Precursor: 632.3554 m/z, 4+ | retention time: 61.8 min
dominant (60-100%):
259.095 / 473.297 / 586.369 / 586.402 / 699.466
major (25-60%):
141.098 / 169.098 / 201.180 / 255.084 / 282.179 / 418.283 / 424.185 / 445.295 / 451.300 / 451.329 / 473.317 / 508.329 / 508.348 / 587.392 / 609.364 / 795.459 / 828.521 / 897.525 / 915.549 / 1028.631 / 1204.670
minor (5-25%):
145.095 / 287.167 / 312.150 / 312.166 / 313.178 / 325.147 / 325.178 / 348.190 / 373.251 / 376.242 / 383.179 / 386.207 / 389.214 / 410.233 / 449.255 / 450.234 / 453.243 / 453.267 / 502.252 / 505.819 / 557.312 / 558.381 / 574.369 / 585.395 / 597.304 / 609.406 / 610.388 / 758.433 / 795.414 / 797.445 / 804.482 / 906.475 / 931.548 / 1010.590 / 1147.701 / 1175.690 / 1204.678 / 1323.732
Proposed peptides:
- [iTRAQ8plex]-PALIESLFFPALQGETGK[iTRAQ8plex]	secure
Formula: C104[13C]14H188N26[15N]2O32; Calculated monoisotopic mass: 2525.4355 Da; Share of listed intensity explained: 31%; Precursor neutral mass: 2525.392 Da; Order not shown by the fragments: P1-A2, P10-Q13, G14-T16, G17-K18
Peaks accounted for: internal PAL = 282.179 | internal SLF = 348.190 | b2+ = 473.297 | y2+ = 508.348 | a3+ = 558.381 | b4+ = 699.466 | y5+ = 795.459 | y12-H2O++ = 797.445 | b5+ = 828.521 | b6-H2O+ = 897.525 | y6-NH3+ = 906.475 | b6+ = 915.549 | b7+ = 1028.631 | a8+ = 1147.701 | b8+ = 1175.690 | y9+ = 1204.678

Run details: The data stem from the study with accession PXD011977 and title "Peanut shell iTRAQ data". Biological source: Arachis hypogaea. Conditions of this sample: run type: fraction series; material: shell; extract: high-pH reversed-phase peptide fraction; itraq channels: mixed treatment conditions. Enzyme used for proteolysis: trypsin. Run on TripleTOF 5600.